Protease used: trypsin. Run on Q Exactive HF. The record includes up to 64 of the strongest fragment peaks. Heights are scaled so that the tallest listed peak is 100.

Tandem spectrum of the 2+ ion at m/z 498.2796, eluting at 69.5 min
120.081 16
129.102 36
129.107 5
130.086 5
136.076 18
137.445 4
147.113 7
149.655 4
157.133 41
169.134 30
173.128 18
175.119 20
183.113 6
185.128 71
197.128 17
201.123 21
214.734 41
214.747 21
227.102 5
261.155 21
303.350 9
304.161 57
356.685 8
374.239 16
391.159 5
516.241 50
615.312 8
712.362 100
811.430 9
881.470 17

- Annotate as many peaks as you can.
  y6 = 712.362 | b2 = 185.128 | y2 = 304.161 | y4 = 516.241 | a2 = 157.133 | VP-CO internal = 169.134 | y1 = 175.119 | VP internal = 197.128 | y7 = 811.430 | y5 = 615.312 | y6(2+) = 356.685

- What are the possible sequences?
  * AIVPVPDER (prob. 0.99)

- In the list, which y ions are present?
  y1, y2, y4, y5, y6 and y7.

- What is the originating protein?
  Ribosome-binding ATPase YchF (ychF, B9L9L4, Nautilia profundicola), residues 41 to 49.

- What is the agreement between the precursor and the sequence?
  We calculate m/z 498.2796, so the error is -0.1 ppm.